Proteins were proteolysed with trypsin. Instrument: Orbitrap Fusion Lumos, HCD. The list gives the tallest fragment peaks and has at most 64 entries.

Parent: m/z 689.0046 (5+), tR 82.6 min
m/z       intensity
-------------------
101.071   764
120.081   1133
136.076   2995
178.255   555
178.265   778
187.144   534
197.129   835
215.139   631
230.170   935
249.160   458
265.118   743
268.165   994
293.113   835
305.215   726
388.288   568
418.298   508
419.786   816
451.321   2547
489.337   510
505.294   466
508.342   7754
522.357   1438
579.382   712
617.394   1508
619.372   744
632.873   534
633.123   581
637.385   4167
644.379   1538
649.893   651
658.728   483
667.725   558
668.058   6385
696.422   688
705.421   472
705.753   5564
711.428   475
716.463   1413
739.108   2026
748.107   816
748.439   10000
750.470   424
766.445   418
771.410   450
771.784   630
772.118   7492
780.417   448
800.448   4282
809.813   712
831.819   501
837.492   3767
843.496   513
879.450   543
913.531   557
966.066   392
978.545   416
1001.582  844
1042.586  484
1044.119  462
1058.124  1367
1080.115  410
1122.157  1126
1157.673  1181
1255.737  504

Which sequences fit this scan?
[TMTpro]-TK[TMTpro]PVTGNLRPEEALQALTIYEGK[TMTpro] - firm

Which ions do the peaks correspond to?
748.439 is b15^3, 508.342 is y2, 772.118 is b16^3, 668.058 is b13^3, 705.753 is b14^3, 800.448 is y4, 637.385 is y3, 136.076 is Y immonium, 451.321 is y1, 644.379 is b12^3, 1058.124 is b14^2, 1157.673 is b16^2, 1122.157 is b15^2, 1001.582 is b13^2, 197.129 is PV internal, 293.113 is YE internal, 419.786 is b2^2, 101.071 is Q immonium, 619.372 is y3-H2O, 265.118 is YE-CO internal, 305.215 is intact tag, 809.813 is b17^3, 215.139 is LT internal, 913.531 is y5, 187.144 is LT-CO internal, 843.496 is b18^3, 1255.737 is b18-H2O^2, 711.428 is y10-H2O^2, 966.066 is b12^2

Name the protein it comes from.
Cytoplasmic dynein 1 heavy chain 1 (Dync1h1, Q9JHU4), residues 1262 to 1284.

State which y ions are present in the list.
y1, y2, y3, y4 and y5.

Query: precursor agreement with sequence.
theoretical_mz=689.0045; error=+0.2 ppm.

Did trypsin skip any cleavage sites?
Zero.